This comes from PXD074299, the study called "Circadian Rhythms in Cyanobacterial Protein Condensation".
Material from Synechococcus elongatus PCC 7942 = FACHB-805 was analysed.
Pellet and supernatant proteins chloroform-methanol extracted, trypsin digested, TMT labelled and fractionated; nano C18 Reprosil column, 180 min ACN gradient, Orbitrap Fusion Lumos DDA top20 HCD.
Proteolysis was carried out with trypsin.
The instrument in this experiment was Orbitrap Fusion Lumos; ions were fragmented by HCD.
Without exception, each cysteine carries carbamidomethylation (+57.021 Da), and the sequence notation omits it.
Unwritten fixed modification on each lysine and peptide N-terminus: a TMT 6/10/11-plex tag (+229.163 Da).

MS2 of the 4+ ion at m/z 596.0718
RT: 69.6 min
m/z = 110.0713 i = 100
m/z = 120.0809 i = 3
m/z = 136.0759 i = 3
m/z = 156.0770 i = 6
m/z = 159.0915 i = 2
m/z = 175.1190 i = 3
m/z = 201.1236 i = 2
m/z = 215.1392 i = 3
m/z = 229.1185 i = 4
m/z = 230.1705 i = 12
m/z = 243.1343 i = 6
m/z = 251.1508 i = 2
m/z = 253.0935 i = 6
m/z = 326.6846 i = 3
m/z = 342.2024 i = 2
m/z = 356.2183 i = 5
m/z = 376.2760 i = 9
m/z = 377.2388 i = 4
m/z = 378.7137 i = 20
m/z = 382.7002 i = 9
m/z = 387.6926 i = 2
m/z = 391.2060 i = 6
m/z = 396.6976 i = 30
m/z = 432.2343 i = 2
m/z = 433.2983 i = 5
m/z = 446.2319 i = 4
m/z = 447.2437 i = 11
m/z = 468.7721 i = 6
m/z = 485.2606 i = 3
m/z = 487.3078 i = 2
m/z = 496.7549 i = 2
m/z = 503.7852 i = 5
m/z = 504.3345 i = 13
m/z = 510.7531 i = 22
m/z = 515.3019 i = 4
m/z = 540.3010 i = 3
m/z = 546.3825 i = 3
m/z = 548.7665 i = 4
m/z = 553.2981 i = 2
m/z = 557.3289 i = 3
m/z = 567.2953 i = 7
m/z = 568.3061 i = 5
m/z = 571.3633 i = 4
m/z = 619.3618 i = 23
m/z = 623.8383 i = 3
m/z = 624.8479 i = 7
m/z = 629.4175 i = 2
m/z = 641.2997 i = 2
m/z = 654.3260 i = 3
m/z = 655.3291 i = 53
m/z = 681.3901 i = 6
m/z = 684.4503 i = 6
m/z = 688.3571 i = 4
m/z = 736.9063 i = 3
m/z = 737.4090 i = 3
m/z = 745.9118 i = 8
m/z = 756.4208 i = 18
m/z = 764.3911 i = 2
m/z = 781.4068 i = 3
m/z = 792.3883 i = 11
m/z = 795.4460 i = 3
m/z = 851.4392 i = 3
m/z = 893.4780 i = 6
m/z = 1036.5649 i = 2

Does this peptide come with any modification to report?
Negative.

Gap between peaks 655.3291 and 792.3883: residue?
Observed 137.0592, residue mass 137.0589, matched to histidine (H).

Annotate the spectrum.
376.2760 y1 +K; 504.3345 y2 +Q; 619.3618 y3 +D; 756.4208 y4 +H; 378.7137 y4²⁺; 893.4780 y5 +H; 447.2437 y5²⁺; 503.7852 y6²⁺ +L; 568.3061 y7²⁺ +E; 624.8479 y8²⁺ +L; 681.3901 y9²⁺ +I; 745.9118 y10²⁺ +E; 795.4460 y11²⁺ +V; 377.2388 b1 +F; 540.3010 b2 +Y; 655.3291 b3 +D; 792.3883 b4 +H; 396.6976 b4²⁺; 446.2319 b5²⁺ +V; 510.7531 b6²⁺ +E; 567.2953 b7²⁺ +I; 623.8383 b8²⁺ +L; 688.3571 b9²⁺ +E; 487.3078 y2-NH3; 736.9063 y10-H2O²⁺; 387.6926 b4-H2O²⁺; 764.3911 a4; 201.1236 int. VE-CO; 215.1392 int. EI-CO; 229.1185 int. VE; 243.1343 int. EI; 251.1508 int. LH; 253.0935 int. DH; 342.2024 int. VEI; 356.2183 int. EIL; 485.2606 int. EILE; 110.0713 H immonium; 120.0809 F immonium; 136.0759 Y immonium; 230.1705 tag ion; 737.4090 y10-H2O²⁺ 13C

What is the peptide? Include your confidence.
  FYDHVEILELHHDQK, near certain

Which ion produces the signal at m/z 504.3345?
Peak m/z 504.3345 -> y2: the last 2 residues (QK), charge 1+.

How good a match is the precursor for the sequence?
Theoretical m/z = 596.0718, thus error = 0.0 ppm.

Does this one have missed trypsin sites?
Count: 0.